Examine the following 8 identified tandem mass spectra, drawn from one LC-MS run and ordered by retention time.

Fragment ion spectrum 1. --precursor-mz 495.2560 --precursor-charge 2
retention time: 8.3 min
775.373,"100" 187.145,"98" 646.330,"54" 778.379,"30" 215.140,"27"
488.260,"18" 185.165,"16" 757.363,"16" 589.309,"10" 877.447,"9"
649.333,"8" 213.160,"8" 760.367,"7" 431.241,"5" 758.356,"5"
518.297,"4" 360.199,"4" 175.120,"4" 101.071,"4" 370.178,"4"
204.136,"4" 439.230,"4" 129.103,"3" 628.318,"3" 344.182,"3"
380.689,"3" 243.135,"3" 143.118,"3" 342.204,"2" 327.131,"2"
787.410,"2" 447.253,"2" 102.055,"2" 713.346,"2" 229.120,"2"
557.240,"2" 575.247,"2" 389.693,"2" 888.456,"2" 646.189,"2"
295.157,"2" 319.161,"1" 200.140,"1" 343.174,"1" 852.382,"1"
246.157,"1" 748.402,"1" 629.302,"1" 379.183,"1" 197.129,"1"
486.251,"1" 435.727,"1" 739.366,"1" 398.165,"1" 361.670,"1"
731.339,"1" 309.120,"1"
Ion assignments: y1 +R (175.120); y2 +A (246.157); y3 +N (360.199); y4 +A (431.241); y5 +G (488.260); y6 +T (589.309); y6 2+ (295.157); y7 +G (646.330); y8 +E (775.373); y9 +L (888.456); b2 +TL (215.140); b3 +E (344.182); y3-NH3 (343.174); y7-H2O (628.318); y7-NH3 (629.302); y8-H2O (757.363); y8-H2O 2+ (379.183); y9-H2O 2+ (435.727); b2-H2O (197.129); a2 (187.145); prec-H2O 2+ (486.251); internal LE (243.135); imm(E) (102.055)
What it could be:
1. TLEGTGANAR	0.99
Species: Nitratidesulfovibrio vulgaris
Neutral mass: 988.497 Da

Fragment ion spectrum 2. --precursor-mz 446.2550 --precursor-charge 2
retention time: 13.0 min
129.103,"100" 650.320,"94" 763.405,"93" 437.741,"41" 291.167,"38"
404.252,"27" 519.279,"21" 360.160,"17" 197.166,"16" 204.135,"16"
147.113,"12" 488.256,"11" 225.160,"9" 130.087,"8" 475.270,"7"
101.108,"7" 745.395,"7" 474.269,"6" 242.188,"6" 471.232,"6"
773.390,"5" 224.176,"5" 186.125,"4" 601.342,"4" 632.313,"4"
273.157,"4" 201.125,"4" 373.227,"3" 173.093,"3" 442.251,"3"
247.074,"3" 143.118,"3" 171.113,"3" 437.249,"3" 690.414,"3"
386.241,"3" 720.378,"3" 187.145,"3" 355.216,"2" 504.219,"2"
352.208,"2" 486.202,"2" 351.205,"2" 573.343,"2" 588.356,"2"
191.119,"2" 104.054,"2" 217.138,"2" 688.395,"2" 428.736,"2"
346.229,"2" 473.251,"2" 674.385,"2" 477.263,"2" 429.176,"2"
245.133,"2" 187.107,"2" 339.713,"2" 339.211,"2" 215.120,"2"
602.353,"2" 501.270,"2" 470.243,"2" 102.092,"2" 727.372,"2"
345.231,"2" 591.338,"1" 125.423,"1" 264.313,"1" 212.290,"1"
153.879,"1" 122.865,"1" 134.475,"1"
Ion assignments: y1 +K (147.113); y2 +G (204.135); y3 +S (291.167); y4 +I (404.252); y5 +D (519.279); y6 +M (650.320); y7 +L (763.405); b2 +KL (242.188); b3 +M (373.227); b4 +D (488.256); b5 +I (601.342); b7 +SG (745.395); y1-H2O (129.103); y1-NH3 (130.087); y2-H2O (186.125); y2-NH3 (187.107); y3-H2O (273.157); y4-H2O (386.241); y5-H2O (501.270); y6-H2O (632.313); b2-H2O (224.176); b2-NH3 (225.160); b3-H2O (355.216); b4-H2O (470.243); b4-NH3 (471.232); a1 (101.108); a3 (345.231); a5 (573.343); prec-H2O 2+ (437.249); prec-NH3 2+ (437.741); internal IS (201.125); internal LM-CO (217.138); internal LM (245.133); internal MD (247.074); internal LMD (360.160); imm(M) (104.054)
What it could be:
1. KLMDISGK	0.99
Species: Nitratidesulfovibrio vulgaris
Neutral mass: 890.495 Da

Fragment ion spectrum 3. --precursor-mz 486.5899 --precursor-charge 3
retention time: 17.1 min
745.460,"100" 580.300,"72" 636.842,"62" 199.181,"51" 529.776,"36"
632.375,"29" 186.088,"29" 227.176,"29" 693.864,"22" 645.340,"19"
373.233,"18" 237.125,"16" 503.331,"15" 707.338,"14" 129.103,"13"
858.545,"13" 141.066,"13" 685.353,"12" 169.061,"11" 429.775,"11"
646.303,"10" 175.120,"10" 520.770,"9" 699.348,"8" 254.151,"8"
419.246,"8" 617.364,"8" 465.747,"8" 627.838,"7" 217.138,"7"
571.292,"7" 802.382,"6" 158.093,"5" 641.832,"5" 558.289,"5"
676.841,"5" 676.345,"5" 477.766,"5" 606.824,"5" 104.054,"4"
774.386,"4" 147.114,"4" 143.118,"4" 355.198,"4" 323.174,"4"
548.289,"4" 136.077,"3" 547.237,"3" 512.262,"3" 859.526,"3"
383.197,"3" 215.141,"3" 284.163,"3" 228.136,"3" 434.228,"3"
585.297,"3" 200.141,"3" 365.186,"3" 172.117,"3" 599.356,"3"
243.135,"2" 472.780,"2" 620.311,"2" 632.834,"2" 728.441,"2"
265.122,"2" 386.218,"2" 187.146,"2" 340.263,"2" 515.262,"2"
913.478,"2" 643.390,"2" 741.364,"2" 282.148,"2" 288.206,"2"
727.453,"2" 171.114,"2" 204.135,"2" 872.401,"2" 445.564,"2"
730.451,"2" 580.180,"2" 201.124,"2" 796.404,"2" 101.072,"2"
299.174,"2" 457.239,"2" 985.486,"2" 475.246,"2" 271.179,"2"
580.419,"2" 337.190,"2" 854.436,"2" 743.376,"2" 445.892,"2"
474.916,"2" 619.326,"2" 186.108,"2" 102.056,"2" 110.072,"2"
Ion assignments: y1 +R (175.120); y2 +L (288.206); y3 +M (419.246); y4 +E (548.289); y5 +P (645.340); y5 2+ (323.174); y6 +E (774.386); y7 2+ +R (465.747); y8 2+ +Q (529.776); y9 2+ +T (580.300); y10 2+ +L (636.842); y11 2+ +N (693.864); b2 +AN (186.088); b3 +L (299.174); y7-NH3 2+ (457.239); y8-H2O 2+ (520.770); y9-H2O 2+ (571.292); y10-H2O 2+ (627.838); y11-NH3 2+ (685.353); b2-NH3 (169.061); b3-NH3 (282.148); b4-NH3 (383.197); b7-NH3 (796.404); a2 (158.093); a3 (271.179); internal LT-CO (187.146); internal NL-CO (200.141); internal LT (215.141); internal NL (228.136); internal TQR (386.218); internal TQRE (515.262); imm(Q) (101.072); imm(E) (102.056); imm(M) (104.054)
What it could be:
1. ANLTQREPEMLR	0.99
Species: Nitratidesulfovibrio vulgaris
Neutral mass: 1456.748 Da
Another precursor seems to contribute: IILESIRK, charge 2, m/z 486.32; its peaks: y1 (147.114); b2 (227.176); b3 (340.263); y4 (503.331); y5 (632.375); y6 (745.460); y7 (858.545)

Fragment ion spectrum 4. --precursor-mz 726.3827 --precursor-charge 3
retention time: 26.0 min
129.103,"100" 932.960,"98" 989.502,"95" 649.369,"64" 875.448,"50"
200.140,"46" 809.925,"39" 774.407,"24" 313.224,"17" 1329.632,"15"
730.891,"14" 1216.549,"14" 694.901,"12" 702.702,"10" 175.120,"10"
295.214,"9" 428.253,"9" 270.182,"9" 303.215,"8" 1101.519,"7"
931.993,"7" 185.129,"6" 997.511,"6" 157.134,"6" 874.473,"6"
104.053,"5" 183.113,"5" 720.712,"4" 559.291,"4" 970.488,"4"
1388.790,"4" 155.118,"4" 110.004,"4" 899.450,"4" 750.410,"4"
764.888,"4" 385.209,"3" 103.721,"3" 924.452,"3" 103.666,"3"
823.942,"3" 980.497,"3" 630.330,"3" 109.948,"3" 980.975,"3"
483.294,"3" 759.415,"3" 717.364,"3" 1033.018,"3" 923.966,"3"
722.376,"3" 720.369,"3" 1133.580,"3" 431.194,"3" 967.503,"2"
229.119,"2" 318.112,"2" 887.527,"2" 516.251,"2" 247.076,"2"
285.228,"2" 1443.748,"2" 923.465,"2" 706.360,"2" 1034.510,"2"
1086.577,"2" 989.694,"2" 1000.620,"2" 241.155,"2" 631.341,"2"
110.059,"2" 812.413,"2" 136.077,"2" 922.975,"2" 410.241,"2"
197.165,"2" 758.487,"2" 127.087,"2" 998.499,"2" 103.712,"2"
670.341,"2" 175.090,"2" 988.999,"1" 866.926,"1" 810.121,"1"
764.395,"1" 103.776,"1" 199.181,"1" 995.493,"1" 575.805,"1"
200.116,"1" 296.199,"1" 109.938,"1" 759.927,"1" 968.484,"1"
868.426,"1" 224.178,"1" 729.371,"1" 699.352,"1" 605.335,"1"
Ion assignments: y1 +R (175.120); y5 (649.369); y6 +D (764.395); y9 2+ +VMR (575.805); y12 2+ +PNV (730.891); y13 2+ +S (774.407); y14 2+ +A (809.925); y15 2+ +M (875.448); y16 2+ +D (932.960); y17 2+ +I (989.502); y18 3+ +K (702.702); b2 +AK (200.140); b3 +I (313.224); b4 +D (428.253); b5 +M (559.291); b6 +A (630.330); b7 +S (717.364); b14 2+ (764.888); y8-NH3 (1034.510); y9-NH3 (1133.580); y12-NH3 (1443.748); y12-NH3 2+ (722.376); y15-NH3 2+ (866.926); y16-NH3 2+ (924.452); y17-H2O 2+ (980.497); b2-NH3 (183.113); b3-H2O (295.214); b3-NH3 (296.199); b4-H2O (410.241); b7-H2O (699.352); a3 (285.228); prec-NH3 3+ (720.712); internal ID (229.119); internal DM (247.076); internal DMA (318.112); internal IDMA (431.194); imm(M) (104.053); imm(Y) (136.077)
What it could be:
1. AKIDMASPNVVMRDPTLYR	0.99
Species: Nitratidesulfovibrio vulgaris
Neutral mass: 2176.126 Da

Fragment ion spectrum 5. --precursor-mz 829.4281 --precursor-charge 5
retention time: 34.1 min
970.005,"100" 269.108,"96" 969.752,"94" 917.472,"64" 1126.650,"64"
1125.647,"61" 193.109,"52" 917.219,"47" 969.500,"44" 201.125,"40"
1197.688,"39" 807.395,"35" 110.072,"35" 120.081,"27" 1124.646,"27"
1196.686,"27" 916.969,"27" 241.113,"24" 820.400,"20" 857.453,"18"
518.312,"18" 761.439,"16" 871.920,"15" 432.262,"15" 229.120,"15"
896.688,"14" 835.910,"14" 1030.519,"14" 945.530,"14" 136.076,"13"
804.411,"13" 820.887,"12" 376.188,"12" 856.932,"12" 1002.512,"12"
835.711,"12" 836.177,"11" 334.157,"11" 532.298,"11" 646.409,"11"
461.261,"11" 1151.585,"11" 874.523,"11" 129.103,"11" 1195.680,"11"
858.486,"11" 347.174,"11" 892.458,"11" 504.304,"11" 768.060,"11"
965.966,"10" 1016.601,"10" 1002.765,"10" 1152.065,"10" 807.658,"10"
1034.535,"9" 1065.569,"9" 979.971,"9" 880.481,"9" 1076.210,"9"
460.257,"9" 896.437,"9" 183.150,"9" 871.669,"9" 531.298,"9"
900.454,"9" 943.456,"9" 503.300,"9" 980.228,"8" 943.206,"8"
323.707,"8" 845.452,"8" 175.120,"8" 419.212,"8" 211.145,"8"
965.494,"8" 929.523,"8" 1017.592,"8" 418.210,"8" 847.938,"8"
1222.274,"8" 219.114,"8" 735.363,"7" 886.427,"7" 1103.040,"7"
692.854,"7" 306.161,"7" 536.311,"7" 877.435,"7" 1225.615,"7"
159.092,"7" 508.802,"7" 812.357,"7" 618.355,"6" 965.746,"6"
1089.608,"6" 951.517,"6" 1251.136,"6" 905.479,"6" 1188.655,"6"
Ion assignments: y1 +R (175.120); y4 +PFV (518.312); y5 +K (646.409); y5 2+ (323.707); y6 +D (761.439); y7 +L (874.523); y9 +AA (1016.601); y9 2+ (508.802); y18 2+ (1034.535); y19 2+ +H (1103.040); y20 2+ +P (1151.585); y20 3+ (768.060); y23 3+ +LIF (892.458); y28 3+ (1030.519); y29 3+ +H (1076.210); y33 3+ (1222.274); b2 +HM (269.108); b7 (804.411); b12 (1225.615); b16 2+ (847.938); b18 2+ +FP (970.005); a2 (241.113); internal PLPLD (536.311); imm(H) (110.072); imm(F) (120.081)
What it could be:
1. HMPLPLDIHGGGQDLIFPHHENEIAQTEAALDKPFVR	0.90
Species: Nitratidesulfovibrio vulgaris
Neutral mass: 4142.104 Da

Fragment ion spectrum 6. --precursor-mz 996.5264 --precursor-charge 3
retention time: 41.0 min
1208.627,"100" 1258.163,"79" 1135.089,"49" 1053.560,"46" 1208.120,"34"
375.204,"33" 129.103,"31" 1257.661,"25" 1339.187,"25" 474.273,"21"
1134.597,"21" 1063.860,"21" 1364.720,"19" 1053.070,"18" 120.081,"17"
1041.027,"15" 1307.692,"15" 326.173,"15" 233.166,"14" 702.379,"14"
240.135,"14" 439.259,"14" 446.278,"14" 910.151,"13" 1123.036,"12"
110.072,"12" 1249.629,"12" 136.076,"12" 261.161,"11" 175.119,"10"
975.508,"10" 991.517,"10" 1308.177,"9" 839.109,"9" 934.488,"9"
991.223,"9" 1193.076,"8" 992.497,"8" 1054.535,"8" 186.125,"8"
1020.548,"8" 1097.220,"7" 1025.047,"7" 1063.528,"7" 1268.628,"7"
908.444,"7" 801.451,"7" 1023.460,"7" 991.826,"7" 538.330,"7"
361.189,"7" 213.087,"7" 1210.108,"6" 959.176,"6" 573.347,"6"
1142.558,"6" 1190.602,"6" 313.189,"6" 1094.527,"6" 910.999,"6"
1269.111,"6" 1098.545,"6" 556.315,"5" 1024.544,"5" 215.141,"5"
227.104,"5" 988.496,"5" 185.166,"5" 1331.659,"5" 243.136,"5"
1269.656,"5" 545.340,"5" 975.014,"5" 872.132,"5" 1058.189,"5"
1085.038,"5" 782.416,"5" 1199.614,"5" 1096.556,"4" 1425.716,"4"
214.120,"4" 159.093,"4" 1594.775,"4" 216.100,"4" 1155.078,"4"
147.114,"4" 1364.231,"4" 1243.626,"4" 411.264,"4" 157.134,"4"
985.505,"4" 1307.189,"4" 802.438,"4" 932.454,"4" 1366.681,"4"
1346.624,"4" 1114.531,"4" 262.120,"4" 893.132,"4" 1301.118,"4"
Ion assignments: y1 +R (175.119); y9 (1020.548); y17 2+ (975.014); y18 2+ +V (1024.544); y19 2+ +G (1053.070); y20 2+ +Y (1134.597); y21 2+ +F (1208.120); y22 2+ +V (1257.661); y23 2+ +V (1307.189); y24 2+ +N (1364.231); b2 +LF (261.161); b3 +N (375.204); b4 +V (474.273); b5 +V (573.347); y21-NH3 2+ (1199.614); b5-NH3 (556.315); b17-H2O 2+ (975.508); a2 (233.166); a4 (446.278); internal NVV (313.189); internal FNV (361.189); imm(F) (120.081); imm(Y) (136.076); y18 2+ isotope (1025.047); y20 2+ isotope (1135.089)
What it could be:
1. LFNVVFYGVEKETGRIDYEQVAALAR	0.90
Species: Nitratidesulfovibrio vulgaris
Neutral mass: 2986.557 Da

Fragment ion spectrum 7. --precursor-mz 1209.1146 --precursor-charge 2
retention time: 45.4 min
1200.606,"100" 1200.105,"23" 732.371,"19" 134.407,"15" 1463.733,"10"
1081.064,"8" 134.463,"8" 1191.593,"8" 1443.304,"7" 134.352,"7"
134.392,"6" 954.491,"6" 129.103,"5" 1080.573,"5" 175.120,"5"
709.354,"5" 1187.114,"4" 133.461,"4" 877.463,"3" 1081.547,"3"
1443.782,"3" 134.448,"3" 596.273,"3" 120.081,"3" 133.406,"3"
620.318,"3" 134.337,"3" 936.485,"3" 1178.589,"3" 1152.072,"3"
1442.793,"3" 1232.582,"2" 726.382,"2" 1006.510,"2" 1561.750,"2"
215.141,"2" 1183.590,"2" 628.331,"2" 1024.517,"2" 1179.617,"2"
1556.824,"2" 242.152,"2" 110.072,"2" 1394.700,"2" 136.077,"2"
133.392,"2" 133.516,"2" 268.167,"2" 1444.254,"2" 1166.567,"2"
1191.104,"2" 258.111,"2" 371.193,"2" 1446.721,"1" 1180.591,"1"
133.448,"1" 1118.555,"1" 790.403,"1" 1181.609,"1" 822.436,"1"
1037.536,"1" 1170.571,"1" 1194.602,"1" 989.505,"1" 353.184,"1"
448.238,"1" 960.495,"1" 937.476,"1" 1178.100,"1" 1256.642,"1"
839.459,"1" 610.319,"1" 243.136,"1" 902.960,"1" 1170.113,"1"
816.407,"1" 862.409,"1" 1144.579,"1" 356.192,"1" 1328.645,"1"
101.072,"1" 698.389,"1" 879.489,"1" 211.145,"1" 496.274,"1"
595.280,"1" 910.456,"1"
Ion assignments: y1 +R (175.120); y3 +WS (448.238); y5 +AT (620.318); y7 +TR (877.463); y8 +E (1006.510); y12 (1463.733); y12 2+ (732.371); y15 2+ +LLD (902.960); y18 2+ +LQN (1080.573); b2 +QE (258.111); b3 +L (371.193); b6 +QNL (726.382); b7 +L (839.459); b8 +D (954.491); y10-NH3 (1232.582); y12-NH3 (1446.721); y13-NH3 (1561.750); b3-H2O (353.184); b5-H2O (595.280); b5-NH3 (596.273); b6-NH3 (709.354); b7-NH3 (822.436); b8-H2O (936.485); b8-NH3 (937.476); b9-H2O (1037.536); b12-NH3 (1394.700); a1 (101.072); a6 (698.389); prec-H2O 2+ (1200.105); prec-NH3 2+ (1200.606); internal TL (215.141); internal LQ (242.152); internal EL (243.136); internal LQN (356.192)
What it could be:
1. QELQNLLDTLNEETRATWSR	0.99
Species: Nitratidesulfovibrio vulgaris
Neutral mass: 2416.215 Da

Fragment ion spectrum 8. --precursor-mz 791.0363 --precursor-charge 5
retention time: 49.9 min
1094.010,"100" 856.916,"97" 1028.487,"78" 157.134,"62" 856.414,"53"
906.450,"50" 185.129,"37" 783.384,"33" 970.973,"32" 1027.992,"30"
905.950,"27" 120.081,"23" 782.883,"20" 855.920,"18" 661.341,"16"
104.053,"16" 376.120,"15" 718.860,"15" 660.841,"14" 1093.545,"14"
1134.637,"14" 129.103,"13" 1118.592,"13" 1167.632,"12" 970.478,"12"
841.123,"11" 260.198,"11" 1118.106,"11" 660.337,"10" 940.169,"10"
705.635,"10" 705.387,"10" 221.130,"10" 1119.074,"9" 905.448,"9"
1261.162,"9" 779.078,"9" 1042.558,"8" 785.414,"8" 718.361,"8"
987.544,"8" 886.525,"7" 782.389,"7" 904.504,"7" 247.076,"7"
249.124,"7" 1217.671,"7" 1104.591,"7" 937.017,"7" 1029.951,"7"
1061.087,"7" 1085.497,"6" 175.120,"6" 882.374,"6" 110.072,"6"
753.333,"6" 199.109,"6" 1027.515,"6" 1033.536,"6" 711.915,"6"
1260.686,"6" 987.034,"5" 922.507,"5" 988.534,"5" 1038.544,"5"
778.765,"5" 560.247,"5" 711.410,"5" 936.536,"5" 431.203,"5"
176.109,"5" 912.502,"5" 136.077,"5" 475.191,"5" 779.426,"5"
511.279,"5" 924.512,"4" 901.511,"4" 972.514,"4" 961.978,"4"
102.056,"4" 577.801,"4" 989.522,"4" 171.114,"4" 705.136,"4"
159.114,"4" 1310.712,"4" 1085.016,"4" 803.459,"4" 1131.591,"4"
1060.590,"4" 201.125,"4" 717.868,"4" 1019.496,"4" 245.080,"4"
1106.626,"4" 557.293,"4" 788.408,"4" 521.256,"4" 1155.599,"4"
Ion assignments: y2 +LK (260.198); y8 (901.511); y17 2+ (936.536); y18 2+ +T (987.034); y19 2+ +F (1060.590); y20 2+ +D (1118.106); y21 2+ +V (1167.632); y21 3+ (778.765); y23 2+ +SV (1260.686); b2 +FT (249.124); b8 (924.512); b9 2+ +P (511.279); b10 +I (1134.637); y1-H2O (129.103); a2 (221.130); imm(E) (102.056); imm(F) (120.081); imm(Y) (136.077); y18 2+ isotope (987.544); y19 2+ isotope (1061.087)
What it could be:
1. FTGYSLRVPIPTVSVVDFTAILERDATTEGLRADLK	0.90
Species: Nitratidesulfovibrio vulgaris
Neutral mass: 3950.145 Da

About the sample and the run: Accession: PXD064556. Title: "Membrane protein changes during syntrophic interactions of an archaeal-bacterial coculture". The study covers Nitratidesulfovibrio vulgaris str. Hildenborough and Methanococcus maripaludis S2. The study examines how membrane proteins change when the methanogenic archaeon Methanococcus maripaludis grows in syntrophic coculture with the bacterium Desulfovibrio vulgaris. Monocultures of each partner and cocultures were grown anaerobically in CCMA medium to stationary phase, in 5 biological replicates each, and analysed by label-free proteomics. Conditions of this sample: material: whole cells; medium: CCMA medium, anaerobic, 37 °C; time: stationary phase. Digestion of the proteins employed trypsin. Note that the data were acquired on Orbitrap Exploris 480 with HCD fragmentation.